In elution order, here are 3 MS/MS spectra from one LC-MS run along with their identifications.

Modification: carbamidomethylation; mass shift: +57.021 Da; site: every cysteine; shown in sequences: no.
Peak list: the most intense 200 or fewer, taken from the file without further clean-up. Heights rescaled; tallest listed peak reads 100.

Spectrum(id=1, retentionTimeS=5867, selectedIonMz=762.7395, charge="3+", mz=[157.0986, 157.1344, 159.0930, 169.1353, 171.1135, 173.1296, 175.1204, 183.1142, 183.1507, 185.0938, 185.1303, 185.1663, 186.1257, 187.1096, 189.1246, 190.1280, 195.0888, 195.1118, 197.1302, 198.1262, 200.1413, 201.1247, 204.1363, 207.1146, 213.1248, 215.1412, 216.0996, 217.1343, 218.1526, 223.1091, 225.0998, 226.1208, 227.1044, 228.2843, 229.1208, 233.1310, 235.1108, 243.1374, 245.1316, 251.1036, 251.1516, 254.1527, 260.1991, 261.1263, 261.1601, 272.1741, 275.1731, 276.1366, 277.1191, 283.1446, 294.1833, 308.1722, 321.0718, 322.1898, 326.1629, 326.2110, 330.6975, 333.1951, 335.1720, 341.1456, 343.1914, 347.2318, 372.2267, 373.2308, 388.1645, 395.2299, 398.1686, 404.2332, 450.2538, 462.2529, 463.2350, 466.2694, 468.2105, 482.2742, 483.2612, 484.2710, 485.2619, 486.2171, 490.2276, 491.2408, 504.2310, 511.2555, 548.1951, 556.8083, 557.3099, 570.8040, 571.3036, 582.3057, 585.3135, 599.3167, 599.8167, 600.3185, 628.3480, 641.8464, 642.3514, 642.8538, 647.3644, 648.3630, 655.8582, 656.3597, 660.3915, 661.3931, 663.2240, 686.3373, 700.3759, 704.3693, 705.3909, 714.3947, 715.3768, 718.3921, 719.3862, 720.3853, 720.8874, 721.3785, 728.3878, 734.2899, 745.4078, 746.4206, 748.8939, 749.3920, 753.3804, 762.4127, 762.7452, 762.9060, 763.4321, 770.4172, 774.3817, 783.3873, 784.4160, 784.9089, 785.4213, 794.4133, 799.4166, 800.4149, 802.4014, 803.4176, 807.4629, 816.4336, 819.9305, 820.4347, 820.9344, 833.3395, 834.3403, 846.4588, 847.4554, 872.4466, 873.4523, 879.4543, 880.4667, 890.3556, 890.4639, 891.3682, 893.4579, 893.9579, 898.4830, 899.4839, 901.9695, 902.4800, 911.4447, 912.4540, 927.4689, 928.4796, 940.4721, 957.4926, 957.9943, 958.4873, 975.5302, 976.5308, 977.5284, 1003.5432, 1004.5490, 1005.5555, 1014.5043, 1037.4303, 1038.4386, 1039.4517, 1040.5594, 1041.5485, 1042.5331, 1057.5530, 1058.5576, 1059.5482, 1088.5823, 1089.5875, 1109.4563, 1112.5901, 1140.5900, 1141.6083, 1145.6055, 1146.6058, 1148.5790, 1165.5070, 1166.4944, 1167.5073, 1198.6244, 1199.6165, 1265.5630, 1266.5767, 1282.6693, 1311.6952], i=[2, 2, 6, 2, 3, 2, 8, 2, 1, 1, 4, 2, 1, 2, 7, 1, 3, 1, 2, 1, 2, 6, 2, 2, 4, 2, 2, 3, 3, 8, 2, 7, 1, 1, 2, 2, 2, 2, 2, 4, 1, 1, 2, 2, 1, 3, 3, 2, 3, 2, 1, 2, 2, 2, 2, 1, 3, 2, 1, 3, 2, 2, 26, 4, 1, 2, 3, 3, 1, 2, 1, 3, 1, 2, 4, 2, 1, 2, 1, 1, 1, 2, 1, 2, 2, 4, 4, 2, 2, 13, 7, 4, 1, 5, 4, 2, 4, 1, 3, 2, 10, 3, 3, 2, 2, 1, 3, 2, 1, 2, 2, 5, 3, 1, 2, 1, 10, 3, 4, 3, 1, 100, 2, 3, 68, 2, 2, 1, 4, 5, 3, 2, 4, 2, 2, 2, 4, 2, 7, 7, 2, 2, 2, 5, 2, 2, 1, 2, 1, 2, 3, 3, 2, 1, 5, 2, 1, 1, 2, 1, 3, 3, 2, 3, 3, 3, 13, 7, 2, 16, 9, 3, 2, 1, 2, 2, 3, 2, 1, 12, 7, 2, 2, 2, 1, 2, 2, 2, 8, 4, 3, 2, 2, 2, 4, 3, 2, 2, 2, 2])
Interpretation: WRYPSLSLHGIEGAAFQPGAK with an M+1 precursor (0.99)
Neutral mass: 2285.197 Da (M+1 peak) | Stretches of unproven order: Y3-L6, A20-K21
Assigned peaks: imm W (159.0930), y2-H2O (200.1413), y2-NH3 (201.1247), y2 (218.1526), internal PGA (226.1208), y3 (275.1731), internal QPG (283.1446), internal LHG (308.1722), b2-NH3 (326.1629), b2 (343.1914), y4 (372.2267), y4 isotope (373.2308), y5-NH3 (483.2612), b9++ (570.8040), b9++ isotope (571.3036), b10++ (599.3167), b10++ isotope (599.8167), b10++ 2nd isotope (600.3185), y6 (647.3644), y6 isotope (648.3630), b11++ (655.8582), b11++ isotope (656.3597), y20+++ (700.3759), y7 (718.3921), b12++ (720.3853), b12++ isotope (720.8874), b13++ (748.8939), b13++ isotope (749.3920), b14++ (784.4160), b6 (803.4176), b15++ (819.9305), b15++ isotope (820.4347), b15++ 2nd isotope (820.9344), y9 (846.4588), y9 isotope (847.4554), b7-H2O (872.4466), b7-H2O isotope (873.4523), b7 (890.4639), b16++ (893.4579), b16++ isotope (893.9579), b17++ (957.4926), b17++ isotope (957.9943), b8 (1003.5432), b8 isotope (1004.5490), b8 2nd isotope (1005.5555), y20-NH3++ (1041.5485), y11 (1088.5823), y11 isotope (1089.5875), b9 (1140.5900), y12 (1145.6055), y12 isotope (1146.6058), y13 (1282.6693)

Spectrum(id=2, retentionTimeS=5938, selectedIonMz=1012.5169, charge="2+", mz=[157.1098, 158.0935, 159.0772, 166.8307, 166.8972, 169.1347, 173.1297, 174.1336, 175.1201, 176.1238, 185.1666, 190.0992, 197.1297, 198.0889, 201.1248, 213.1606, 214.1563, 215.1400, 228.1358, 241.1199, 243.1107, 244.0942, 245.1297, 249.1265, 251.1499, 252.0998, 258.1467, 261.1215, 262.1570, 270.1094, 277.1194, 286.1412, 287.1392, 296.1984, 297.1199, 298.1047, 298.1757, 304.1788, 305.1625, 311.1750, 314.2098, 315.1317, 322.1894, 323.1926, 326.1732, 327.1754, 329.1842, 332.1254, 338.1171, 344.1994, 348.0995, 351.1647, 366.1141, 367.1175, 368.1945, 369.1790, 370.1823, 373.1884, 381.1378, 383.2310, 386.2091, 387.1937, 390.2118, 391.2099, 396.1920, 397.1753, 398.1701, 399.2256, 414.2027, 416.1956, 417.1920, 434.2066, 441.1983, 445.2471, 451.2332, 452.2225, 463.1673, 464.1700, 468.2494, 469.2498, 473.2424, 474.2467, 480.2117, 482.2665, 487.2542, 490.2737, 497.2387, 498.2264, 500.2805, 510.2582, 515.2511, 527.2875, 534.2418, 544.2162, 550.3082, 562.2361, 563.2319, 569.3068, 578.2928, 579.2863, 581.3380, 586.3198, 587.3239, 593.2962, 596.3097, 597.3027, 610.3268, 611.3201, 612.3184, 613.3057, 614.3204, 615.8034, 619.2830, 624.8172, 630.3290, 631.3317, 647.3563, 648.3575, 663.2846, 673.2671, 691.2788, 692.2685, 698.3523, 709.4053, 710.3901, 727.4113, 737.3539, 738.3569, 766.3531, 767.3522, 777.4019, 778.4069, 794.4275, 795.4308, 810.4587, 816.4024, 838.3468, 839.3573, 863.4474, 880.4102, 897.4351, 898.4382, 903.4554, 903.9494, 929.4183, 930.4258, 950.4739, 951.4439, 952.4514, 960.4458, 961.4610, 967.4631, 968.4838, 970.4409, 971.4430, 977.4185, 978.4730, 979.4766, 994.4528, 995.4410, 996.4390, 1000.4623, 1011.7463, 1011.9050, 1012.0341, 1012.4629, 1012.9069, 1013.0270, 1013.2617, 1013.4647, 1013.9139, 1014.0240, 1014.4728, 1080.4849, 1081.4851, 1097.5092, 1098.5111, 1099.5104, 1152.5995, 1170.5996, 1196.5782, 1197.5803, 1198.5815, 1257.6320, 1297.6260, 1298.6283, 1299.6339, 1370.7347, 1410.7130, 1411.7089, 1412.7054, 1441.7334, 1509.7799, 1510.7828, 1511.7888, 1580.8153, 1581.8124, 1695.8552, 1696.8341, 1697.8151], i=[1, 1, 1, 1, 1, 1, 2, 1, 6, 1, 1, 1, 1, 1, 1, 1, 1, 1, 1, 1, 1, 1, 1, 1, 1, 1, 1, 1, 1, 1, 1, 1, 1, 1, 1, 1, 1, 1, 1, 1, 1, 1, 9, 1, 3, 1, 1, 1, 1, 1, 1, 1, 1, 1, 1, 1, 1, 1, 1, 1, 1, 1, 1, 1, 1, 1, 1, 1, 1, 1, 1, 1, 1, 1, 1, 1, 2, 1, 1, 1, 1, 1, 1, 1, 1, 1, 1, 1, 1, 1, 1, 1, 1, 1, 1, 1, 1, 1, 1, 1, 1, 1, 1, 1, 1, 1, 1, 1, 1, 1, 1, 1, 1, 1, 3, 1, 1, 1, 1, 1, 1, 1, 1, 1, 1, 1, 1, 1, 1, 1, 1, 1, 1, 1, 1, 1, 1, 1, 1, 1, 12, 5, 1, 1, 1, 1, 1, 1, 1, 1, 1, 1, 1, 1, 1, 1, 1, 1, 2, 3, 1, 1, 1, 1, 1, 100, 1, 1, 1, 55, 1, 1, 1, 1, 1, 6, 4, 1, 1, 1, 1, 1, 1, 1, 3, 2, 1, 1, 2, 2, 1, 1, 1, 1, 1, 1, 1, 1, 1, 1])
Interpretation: TVQN[Deamidated]AVITVPAYFNDSQR (0.99)
Precursor mass error: +9.0 ppm | Neutral mass: 2023.019 Da | Stretches of unproven order: T1-V2, N14-D15, S16-Q17
Assigned peaks: y1-H2O (157.1098), y1-NH3 (158.0935), a2 (173.1297), a2 isotope (174.1336), y1 (175.1201), y1 isotope (176.1238), b2 (201.1248), internal N[Deamidated]AV (286.1412), internal VIT-H2O (296.1984), internal TVP (298.1757), b3-H2O (311.1750), internal VIT (314.2098), internal QN[Deamidated]A (315.1317), b3 (329.1842), y3-NH3 (373.1884), y3 (390.2118), internal N[Deamidated]AVI (399.2256), internal VQN[Deamidated]A (414.2027), a5 (487.2542), b5-H2O (497.2387), b5-NH3 (498.2264), b5 (515.2511), a6 (586.3198), b6-H2O (596.3097), b6 (614.3204), y5 (619.2830), y6 (766.3531), y6 isotope (767.3522), y16-H2O++ (903.4554), y16-NH3++ (903.9494), y7 (929.4183), y7 isotope (930.4258), y8 (1000.4623), y9-NH3 (1080.4849), y9-NH3 isotope (1081.4851), y9 (1097.5092), y9 isotope (1098.5111), y9 2nd isotope (1099.5104), y10 (1196.5782), y10 isotope (1197.5803), y10 2nd isotope (1198.5815), y11 (1297.6260), y11 isotope (1298.6283), y11 2nd isotope (1299.6339), y12 (1410.7130), y12 isotope (1411.7089), y12 2nd isotope (1412.7054), y13 (1509.7799), y13 isotope (1510.7828), y13 2nd isotope (1511.7888), y14 (1580.8153), y14 isotope (1581.8124), y15 (1695.8552)

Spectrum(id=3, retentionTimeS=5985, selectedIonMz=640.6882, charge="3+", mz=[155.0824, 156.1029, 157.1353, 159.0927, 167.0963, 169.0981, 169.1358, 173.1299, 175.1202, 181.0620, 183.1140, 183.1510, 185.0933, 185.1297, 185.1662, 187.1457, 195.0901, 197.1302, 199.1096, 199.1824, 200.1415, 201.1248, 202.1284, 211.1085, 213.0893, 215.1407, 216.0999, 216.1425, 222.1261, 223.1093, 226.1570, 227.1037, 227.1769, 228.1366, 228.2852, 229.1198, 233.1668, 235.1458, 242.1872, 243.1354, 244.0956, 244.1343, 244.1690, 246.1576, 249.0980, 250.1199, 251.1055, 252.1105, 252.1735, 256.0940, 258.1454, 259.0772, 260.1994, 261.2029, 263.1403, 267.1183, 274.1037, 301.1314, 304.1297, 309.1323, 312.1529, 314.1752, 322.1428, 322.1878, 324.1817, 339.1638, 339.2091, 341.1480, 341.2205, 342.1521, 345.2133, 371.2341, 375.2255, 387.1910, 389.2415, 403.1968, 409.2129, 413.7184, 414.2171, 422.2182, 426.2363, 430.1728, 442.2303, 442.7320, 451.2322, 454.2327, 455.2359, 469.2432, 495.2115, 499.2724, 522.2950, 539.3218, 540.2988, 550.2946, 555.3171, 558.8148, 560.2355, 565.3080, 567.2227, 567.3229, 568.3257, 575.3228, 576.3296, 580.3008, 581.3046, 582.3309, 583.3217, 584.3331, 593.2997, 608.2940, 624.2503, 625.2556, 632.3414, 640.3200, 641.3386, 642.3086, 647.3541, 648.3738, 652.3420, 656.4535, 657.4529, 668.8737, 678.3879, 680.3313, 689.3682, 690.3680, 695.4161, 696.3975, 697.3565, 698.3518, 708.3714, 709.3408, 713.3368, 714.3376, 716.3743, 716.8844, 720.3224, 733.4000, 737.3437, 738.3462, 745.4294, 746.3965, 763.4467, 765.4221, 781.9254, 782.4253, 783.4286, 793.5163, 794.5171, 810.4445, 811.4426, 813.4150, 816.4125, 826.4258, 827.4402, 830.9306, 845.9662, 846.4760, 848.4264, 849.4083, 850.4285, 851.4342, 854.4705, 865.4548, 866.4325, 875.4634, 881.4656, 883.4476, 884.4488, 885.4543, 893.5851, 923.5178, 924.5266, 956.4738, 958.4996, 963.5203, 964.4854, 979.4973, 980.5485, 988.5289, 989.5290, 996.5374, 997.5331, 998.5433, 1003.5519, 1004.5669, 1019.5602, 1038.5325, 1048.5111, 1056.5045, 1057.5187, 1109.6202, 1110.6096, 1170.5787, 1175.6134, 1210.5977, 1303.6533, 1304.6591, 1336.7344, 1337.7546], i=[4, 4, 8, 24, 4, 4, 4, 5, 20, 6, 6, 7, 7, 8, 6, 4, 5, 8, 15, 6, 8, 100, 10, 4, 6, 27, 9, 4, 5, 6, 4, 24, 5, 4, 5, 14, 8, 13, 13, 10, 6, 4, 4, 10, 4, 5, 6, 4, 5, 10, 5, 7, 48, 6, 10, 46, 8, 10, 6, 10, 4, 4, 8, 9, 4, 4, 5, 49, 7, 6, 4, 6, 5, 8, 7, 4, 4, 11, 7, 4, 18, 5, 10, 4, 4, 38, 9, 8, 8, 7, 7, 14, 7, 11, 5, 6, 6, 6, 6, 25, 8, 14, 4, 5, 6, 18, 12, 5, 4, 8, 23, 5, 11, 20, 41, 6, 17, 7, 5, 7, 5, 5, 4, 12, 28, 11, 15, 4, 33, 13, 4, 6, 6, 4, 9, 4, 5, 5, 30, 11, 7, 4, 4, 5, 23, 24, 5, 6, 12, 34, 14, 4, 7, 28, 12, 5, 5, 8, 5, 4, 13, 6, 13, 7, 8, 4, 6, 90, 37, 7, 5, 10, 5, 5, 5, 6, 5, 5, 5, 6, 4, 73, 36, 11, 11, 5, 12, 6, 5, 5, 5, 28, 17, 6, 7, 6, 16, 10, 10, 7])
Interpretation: DIKPENLLIGHNWELK with an M+1 precursor (0.99)
Neutral mass: 1919.043 Da (M+1 peak) | Stretches of unproven order: D1-I2, L15-K16
Assigned peaks: imm W (159.0927), internal GH (195.0901), internal PE-CO (199.1096), internal LL-CO (199.1824), internal NL-CO (200.1415), a2 (201.1248), a2 isotope (202.1284), b2-H2O (211.1085), internal EL-CO (215.1407), internal EN-CO (216.0999), internal EL-CO isotope (216.1425), internal KP (226.1570), internal PE (227.1037), internal LL (227.1769), internal NL (228.1366), b2 (229.1198), y2-H2O (242.1872), internal EL (243.1354), internal EN (244.0956), internal HN (252.1105), y2 (260.1994), y2 isotope (261.2029), internal NW (301.1314), internal GHN (309.1323), b3-H2O (339.2091), internal PEN (341.1480), internal NLL (341.2205), internal PEN isotope (342.1521), y3-H2O (371.2341), y3 (389.2415), y6++ (413.7184), y6++ isotope (414.2171), internal IGHN (422.2182), internal NWE (430.1728), y7++ (442.2303), y7++ isotope (442.7320), internal PENL (454.2327), internal PENL isotope (455.2359), internal KPEN (469.2432), internal GHNW (495.2115), y9++ (555.3171), b5-H2O (565.3080), y4 (575.3228), y4 isotope (576.3296), y11++ (668.8737), b6-NH3 (680.3313), y5 (689.3682), y5 isotope (690.3680), b6 (697.3565), y12++ (733.4000), y13++ (781.9254), y13++ isotope (782.4253), b7 (810.4445), b7 isotope (811.4426), y6 (826.4258), y14++ (845.9662), y7-NH3 (866.4325), y7 (883.4476), y7 isotope (884.4488), y7 2nd isotope (885.4543), b8 (923.5178), b8 isotope (924.5266), y8-NH3 (979.4973), y8 (996.5374), y8 isotope (997.5331), y8 2nd isotope (998.5433), y9 (1109.6202), y11 (1336.7344)

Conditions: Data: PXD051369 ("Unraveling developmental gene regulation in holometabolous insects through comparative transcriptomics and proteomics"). Sample origin: Bombyx mori. The sample: material: whole animal; time: egg, freshly laid (white); stage: egg. Protease for the digest: trypsin. The instrument in this experiment was Orbitrap Exploris 480; ions were fragmented by HCD.